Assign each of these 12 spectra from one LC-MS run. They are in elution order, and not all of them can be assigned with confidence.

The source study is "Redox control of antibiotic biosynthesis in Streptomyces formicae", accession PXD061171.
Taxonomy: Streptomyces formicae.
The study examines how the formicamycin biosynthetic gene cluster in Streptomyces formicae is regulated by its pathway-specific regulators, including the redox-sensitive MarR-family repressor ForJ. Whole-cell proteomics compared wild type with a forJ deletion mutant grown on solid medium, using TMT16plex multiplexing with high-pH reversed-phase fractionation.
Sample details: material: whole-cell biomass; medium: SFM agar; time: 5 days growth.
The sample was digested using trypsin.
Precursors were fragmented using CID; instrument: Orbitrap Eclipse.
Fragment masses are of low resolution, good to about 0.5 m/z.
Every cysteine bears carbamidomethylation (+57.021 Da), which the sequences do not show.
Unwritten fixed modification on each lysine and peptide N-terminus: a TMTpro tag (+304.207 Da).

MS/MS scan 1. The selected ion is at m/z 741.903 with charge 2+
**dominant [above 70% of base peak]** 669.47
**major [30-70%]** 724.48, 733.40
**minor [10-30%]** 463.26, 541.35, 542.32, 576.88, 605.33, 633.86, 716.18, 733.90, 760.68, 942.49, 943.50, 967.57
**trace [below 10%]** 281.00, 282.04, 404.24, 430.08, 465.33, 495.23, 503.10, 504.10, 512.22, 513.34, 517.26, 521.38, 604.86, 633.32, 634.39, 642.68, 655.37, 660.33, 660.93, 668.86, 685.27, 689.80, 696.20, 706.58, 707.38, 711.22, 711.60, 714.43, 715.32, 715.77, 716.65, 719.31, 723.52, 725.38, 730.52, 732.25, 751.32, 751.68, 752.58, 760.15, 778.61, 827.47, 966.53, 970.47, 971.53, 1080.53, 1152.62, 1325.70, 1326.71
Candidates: {"VHPIGSAGQGGAQ": "90%"}
Protein's organism: Streptomyces formicae
Matched peaks: [(517.26, "y6"), (732.25, "y9"), (942.49, "y11"), (404.24, "b1"), (541.35, "b2"), (751.32, "b4"), (966.53, "b7"), (714.43, "y9-H2O"), (715.32, "y9-NH3"), (827.47, "y10-H2O"), (723.52, "a4")]

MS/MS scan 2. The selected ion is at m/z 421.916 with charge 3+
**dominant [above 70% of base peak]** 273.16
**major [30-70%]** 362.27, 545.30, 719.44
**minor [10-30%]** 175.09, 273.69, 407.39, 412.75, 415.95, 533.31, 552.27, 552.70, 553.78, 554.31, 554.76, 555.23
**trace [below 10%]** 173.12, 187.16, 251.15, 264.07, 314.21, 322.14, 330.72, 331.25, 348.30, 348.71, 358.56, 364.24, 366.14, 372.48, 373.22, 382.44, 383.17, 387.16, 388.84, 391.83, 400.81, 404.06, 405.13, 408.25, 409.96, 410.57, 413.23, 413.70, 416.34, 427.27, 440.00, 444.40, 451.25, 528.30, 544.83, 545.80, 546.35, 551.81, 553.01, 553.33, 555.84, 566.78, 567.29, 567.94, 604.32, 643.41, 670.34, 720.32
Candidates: {"DLADTLRR": "95%"}
Protein's organism: Streptomyces formicae
Matched peaks: [(175.09, "y1"), (331.25, "y2"), (273.16, "y4++"), (330.72, "y5++"), (533.31, "b2"), (604.32, "b3"), (719.44, "b4"), (314.21, "y2-NH3"), (427.27, "y3-NH3"), (545.30, "y4 or b7++"), (415.95, "parent-H2O+++"), (720.32, "b4 isotope")]

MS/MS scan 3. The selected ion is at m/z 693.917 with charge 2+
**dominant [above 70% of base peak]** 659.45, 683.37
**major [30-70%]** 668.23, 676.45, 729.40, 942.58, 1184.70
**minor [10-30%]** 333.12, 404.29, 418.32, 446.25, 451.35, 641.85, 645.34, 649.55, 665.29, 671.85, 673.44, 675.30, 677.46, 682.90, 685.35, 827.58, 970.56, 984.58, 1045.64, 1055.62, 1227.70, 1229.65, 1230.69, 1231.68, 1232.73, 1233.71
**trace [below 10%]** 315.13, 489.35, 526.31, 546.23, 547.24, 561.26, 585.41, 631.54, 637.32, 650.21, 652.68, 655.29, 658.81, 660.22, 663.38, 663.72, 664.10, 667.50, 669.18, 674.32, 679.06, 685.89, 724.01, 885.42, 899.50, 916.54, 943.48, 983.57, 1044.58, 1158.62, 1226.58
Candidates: {"VVGIEIEPAR": "45%", "anything else": "55%"}
Matched peaks: [(585.41, "y5"), (827.58, "y7"), (983.57, "y9"), (404.29, "b1"), (673.44, "b4"), (1044.58, "b7"), (655.29, "b4-H2O"), (645.34, "a4"), (674.32, "b4 isotope")]

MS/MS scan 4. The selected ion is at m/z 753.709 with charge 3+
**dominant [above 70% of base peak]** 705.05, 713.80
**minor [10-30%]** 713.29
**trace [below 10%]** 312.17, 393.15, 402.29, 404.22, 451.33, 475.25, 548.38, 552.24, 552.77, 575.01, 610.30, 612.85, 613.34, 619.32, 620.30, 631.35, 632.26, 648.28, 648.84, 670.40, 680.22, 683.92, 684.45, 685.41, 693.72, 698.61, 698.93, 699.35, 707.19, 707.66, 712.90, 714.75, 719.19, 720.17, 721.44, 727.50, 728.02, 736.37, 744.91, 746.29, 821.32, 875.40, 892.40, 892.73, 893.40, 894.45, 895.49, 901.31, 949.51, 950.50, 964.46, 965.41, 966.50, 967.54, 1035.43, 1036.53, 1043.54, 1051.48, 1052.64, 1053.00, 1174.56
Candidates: no reliable match

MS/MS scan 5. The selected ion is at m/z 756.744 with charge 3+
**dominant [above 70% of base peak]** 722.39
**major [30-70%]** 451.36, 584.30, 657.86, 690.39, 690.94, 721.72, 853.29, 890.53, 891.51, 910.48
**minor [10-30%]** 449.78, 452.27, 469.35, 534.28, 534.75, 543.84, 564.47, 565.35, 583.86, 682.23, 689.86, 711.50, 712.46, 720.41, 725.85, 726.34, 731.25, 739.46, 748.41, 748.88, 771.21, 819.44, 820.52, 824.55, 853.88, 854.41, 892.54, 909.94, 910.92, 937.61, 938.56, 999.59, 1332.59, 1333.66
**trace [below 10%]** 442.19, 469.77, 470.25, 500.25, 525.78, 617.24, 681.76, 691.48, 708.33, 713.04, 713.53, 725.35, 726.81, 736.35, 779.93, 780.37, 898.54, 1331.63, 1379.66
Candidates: {"TQWVAPDDNPEFLK": "98%"}
Protein's organism: Streptomyces formicae
Matched peaks: [(451.36, "y1"), (564.47, "y2"), (711.50, "y3"), (937.61, "y5"), (469.35, "y5++"), (584.30, "y7++"), (689.86, "y9++"), (725.35, "y10++"), (534.28, "b2"), (720.41, "b3"), (819.44, "b4"), (890.53, "b5"), (1331.63, "b9"), (853.29, "b12++"), (909.94, "b13++"), (452.27, "y1 isotope"), (712.46, "y3 isotope")]

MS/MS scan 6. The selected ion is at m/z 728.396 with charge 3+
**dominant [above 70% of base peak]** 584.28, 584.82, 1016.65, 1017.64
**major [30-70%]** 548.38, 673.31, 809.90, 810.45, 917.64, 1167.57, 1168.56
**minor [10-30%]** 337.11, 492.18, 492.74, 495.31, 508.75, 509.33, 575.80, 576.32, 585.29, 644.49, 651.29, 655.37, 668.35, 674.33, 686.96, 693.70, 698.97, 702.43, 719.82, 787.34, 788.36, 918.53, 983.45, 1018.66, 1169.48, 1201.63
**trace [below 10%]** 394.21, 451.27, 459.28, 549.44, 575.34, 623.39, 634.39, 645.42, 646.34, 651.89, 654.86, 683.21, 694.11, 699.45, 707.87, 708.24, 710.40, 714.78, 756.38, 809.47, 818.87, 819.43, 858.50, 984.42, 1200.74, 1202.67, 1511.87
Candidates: {"ILLTGDVPSPVNPPSGCR": "90%"}
Protein's organism: Streptomyces formicae
Matched peaks: [(576.32, "y5"), (673.31, "y6"), (337.11, "y6++"), (787.34, "y7"), (394.21, "y7++"), (983.45, "y9"), (492.18, "y9++"), (1167.57, "y11"), (584.28, "y11++"), (719.82, "y14++"), (644.49, "b3"), (917.64, "b6"), (459.28, "b6++"), (1016.65, "b7"), (1200.74, "b9"), (698.97, "b11++"), (756.38, "b12++"), (655.37, "y6-H2O"), (575.34, "y11-H2O++"), (645.42, "b3 isotope"), (918.53, "b6 isotope"), (984.42, "y9 isotope"), (1017.64, "b7 isotope")]

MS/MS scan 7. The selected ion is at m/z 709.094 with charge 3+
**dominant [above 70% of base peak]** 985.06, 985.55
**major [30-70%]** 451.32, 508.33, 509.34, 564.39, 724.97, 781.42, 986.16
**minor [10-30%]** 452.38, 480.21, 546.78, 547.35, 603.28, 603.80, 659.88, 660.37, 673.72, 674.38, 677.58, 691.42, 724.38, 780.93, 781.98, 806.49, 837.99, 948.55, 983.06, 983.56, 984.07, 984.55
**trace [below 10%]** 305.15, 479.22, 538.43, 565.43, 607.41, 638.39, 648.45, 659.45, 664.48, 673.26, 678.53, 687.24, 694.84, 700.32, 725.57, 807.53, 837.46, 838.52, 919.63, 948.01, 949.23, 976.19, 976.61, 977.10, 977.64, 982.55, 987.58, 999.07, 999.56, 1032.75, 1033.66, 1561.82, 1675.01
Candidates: not identified

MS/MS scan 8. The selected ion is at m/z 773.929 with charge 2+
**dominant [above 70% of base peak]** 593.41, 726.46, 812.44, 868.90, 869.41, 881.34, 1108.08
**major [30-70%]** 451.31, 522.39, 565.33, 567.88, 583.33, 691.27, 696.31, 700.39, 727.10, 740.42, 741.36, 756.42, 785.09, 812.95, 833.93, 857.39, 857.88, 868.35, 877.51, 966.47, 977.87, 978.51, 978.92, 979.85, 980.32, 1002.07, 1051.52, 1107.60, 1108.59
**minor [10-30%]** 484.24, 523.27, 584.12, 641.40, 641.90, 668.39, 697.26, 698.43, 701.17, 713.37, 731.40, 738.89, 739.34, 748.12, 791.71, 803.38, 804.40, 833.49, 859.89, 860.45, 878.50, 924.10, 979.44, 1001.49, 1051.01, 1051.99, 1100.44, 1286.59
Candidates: no confident match

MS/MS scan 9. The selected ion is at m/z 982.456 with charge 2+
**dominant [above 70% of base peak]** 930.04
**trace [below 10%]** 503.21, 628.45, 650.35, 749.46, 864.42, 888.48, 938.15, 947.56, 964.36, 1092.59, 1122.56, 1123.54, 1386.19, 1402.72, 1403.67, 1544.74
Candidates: none found

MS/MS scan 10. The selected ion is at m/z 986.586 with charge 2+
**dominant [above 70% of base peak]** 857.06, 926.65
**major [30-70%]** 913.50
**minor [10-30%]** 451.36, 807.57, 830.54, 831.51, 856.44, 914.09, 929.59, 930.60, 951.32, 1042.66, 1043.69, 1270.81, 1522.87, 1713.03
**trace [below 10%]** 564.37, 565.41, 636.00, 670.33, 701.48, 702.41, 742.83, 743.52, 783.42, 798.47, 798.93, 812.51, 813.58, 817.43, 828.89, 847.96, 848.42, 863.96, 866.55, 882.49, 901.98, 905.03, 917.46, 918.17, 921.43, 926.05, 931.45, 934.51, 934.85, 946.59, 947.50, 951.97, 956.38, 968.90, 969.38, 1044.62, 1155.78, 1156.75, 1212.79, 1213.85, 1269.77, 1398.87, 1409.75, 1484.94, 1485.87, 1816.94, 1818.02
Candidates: none found

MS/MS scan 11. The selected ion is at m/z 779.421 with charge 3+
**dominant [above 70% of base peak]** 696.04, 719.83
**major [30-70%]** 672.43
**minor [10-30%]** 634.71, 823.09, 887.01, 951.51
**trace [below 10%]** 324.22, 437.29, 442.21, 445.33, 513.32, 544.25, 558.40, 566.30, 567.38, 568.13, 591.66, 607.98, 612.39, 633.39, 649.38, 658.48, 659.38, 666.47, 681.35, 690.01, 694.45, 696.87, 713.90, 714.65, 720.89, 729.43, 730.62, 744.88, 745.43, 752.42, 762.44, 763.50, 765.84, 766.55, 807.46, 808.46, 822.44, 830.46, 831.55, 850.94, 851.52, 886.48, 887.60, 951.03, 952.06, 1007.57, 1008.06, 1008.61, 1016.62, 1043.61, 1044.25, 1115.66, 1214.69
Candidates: no peptide assigned

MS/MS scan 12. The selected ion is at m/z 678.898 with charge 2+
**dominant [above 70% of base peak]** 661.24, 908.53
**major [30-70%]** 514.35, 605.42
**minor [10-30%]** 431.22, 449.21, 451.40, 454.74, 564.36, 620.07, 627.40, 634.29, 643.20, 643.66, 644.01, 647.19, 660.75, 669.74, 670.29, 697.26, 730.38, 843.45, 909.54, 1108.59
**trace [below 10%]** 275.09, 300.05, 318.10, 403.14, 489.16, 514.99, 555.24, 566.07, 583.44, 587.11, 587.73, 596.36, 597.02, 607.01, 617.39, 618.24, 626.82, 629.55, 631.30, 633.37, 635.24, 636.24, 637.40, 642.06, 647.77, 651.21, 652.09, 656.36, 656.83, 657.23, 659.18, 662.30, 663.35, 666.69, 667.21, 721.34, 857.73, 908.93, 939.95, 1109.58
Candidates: none found